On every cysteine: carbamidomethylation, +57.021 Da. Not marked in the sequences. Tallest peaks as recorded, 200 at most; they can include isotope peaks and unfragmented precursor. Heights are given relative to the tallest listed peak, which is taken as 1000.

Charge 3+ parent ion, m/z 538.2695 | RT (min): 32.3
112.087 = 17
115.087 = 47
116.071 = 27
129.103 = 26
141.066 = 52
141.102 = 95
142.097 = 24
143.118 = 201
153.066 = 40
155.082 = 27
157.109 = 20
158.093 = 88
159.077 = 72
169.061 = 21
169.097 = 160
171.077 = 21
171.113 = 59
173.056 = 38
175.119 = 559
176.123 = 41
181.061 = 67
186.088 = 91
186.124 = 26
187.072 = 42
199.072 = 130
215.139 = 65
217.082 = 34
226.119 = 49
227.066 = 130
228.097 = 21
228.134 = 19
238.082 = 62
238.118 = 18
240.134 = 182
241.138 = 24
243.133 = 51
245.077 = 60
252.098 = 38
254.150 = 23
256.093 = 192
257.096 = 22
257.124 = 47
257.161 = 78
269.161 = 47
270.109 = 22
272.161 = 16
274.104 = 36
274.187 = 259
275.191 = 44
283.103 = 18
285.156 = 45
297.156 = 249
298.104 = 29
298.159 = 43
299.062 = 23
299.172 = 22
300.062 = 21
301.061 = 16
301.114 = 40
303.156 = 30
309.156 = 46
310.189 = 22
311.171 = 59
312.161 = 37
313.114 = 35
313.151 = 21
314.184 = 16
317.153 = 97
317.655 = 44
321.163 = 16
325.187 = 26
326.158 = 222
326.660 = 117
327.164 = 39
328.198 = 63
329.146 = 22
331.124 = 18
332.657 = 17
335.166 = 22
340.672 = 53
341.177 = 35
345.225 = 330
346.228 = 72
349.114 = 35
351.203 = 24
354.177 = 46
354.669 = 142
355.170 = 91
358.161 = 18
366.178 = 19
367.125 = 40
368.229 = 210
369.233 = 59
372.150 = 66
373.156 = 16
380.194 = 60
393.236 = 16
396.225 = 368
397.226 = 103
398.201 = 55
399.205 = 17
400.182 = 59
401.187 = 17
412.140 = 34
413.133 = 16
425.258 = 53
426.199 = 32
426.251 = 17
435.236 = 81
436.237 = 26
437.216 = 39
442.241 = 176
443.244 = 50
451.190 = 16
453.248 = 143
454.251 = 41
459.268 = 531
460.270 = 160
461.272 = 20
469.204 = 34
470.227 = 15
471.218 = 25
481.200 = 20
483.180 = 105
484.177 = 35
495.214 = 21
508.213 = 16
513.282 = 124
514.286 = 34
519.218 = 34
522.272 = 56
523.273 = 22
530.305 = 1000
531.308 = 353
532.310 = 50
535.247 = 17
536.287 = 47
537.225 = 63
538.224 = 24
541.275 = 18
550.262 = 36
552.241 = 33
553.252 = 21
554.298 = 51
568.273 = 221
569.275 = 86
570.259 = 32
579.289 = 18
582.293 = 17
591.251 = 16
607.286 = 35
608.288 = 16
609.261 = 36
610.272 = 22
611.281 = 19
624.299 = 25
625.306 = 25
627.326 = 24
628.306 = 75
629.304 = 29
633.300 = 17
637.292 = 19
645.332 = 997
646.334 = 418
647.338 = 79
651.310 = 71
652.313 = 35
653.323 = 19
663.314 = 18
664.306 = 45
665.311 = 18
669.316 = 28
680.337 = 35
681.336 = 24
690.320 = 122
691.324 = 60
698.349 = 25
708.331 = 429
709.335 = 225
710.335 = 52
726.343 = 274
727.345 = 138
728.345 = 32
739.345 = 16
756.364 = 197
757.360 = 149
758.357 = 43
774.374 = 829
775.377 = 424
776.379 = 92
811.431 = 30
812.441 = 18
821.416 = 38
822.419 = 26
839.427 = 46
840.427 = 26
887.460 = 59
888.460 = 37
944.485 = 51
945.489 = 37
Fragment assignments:
  112.087 imm R-NH3
  141.066 internal TG-H2O
  141.102 a2
  143.118 internal GI-CO
  157.109 y1-H2O
  158.093 y1-NH3
  159.077 internal TG
  169.097 b2
  171.113 internal GI
  173.056 internal GD
  175.119 y1
  176.123 y1 13C
  186.088 internal AN
  187.072 internal DA
  199.072 internal DT-H2O
  215.139 internal IE-CO
  217.082 internal DT
  227.066 internal ED-H2O
  228.134 internal AGV
  240.134 b3
  241.138 b3 13C
  243.133 internal IE
  245.077 internal ED
  254.150 internal TGI-H2O
  256.093 internal GDT-H2O
  257.096 internal GDT-H2O 13C
  257.124 internal ANA
  257.161 y2-NH3
  269.161 a4
  272.161 internal TGI
  274.104 internal GDT
  274.187 y2
  275.191 y2 13C
  285.156 internal NAV
  297.156 b4
  298.159 b4 13C
  299.172 internal AAGV
  301.114 internal DAN
  328.198 y3-NH3
  329.146 internal GVGD
  331.124 internal GDTG
  345.225 y3
  346.228 y3 13C
  358.161 internal IED
  368.229 a5
  369.233 a5 13C
  372.150 internal DANA
  373.156 internal DANA 13C
  396.225 b5
  397.226 b5 13C
  435.236 b6-H2O
  436.237 b6-H2O 13C
  442.241 y4-NH3
  443.244 y4-NH3 13C
  453.248 b6
  454.251 b6 13C
  459.268 y4
  460.270 y4 13C
  461.272 y4 13C2
  513.282 y5-NH3
  514.286 y5-NH3 13C
  530.305 y5
  531.308 y5 13C
  532.310 y5 13C2
  550.262 b7-H2O
  568.273 b7
  569.275 b7 13C
  627.326 y6-H2O
  628.306 y6-NH3
  629.304 y6-NH3 13C
  645.332 y6
  646.334 y6 13C
  647.338 y6 13C2
  651.310 b8-H2O
  652.313 b8-H2O 13C
  669.316 b8
  698.349 a9
  708.331 b9-H2O
  709.335 b9-H2O 13C
  710.335 b9-H2O 13C2
  726.343 b9
  727.345 b9 13C
  728.345 b9 13C2
  756.364 y7-H2O
  774.374 y7
  775.377 y7 13C
  776.379 y7 13C2
  811.431 a10
  812.441 a10 13C
  821.416 b10-H2O
  822.419 b10-H2O 13C
  839.427 b10
  840.427 b10 13C
  887.460 y8
  888.460 y8 13C
  944.485 y9
  945.489 y9 13C
Candidate: PAAGVGDTGIEDANAVR [0.99]
PTMs: none
Molecular formula: C66H109N21O26
Precursor mass error: +0.9 ppm
Cleavages seen: 15 of 16
Protein match: Sialic acid-binding Ig-like lectin 9 (SIGLEC9, Q9Y336)
Order not shown by the fragments: P1-A2

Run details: Organism(s): Homo sapiens. The digestion used trypsin. Peptides were fragmented with HCD.